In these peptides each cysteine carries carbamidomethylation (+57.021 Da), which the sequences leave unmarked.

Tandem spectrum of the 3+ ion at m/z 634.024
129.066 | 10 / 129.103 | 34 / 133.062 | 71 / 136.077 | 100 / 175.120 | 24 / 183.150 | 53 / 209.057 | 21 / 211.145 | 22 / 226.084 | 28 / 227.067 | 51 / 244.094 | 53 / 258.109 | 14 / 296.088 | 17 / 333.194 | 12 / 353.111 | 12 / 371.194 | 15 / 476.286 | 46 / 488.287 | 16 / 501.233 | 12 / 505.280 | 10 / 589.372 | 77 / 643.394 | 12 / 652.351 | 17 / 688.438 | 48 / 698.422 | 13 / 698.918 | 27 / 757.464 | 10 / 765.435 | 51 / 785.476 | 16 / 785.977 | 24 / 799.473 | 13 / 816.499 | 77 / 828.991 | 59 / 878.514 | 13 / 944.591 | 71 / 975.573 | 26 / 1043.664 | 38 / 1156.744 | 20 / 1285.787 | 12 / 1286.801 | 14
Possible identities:
1. DQSGVQELVKQVLSTLR (confidence 0.99)
Backbone bonds with an ion: 11 of 16
Source protein: Armadillo repeat-containing protein 6 (ARMC6, Q6NXE6)
Taxon: Homo sapiens
Precursor neutral mass: 1899.050 Da
Peak labels:
589.372  y5
816.499  y7
944.591  y8
828.991  y15^2
244.094  b2
227.067  b2-NH3
688.438  y6
476.286  y4
1043.664  y9
226.084  b2-H2O
698.918  y12-NH3^2
785.977  y14^2 M+1
175.120  y1
1156.744  y10
785.476  y14^2
371.194  internal-QEL
258.109  internal-QE
1286.801  y11 M+1
698.422  y12-H2O^2
799.473  y7-NH3
1285.787  y11
643.394  y11^2

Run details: Species of origin: Homo sapiens. The proteins underwent trypsin digestion. The method of fragmentation was HCD.